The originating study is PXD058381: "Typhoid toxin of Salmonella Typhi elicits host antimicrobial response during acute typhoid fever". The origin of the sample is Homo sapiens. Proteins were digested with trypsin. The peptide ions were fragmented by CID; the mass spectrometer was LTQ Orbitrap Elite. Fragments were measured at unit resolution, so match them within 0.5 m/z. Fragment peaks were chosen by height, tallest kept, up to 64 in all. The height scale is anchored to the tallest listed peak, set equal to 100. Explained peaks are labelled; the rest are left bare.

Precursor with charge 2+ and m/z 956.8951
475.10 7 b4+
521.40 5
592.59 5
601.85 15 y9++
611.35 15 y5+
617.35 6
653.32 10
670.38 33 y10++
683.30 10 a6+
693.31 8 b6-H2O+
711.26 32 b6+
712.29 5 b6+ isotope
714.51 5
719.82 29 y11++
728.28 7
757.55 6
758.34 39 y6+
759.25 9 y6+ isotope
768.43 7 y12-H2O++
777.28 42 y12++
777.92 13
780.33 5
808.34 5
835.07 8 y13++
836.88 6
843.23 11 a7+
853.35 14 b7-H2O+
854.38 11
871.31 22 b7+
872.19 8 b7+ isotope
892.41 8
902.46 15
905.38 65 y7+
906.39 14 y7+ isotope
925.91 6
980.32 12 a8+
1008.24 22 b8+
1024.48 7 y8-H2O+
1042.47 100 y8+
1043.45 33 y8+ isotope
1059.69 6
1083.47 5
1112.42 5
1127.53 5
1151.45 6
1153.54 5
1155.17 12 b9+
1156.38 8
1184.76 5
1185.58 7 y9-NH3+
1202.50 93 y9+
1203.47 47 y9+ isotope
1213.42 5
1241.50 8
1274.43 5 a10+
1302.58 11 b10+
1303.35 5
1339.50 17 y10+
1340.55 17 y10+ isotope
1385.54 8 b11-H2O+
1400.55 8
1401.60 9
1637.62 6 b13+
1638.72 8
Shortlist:
1. C[+39.9949]TDDVHC[+57.0215]HFFTYATR: 75%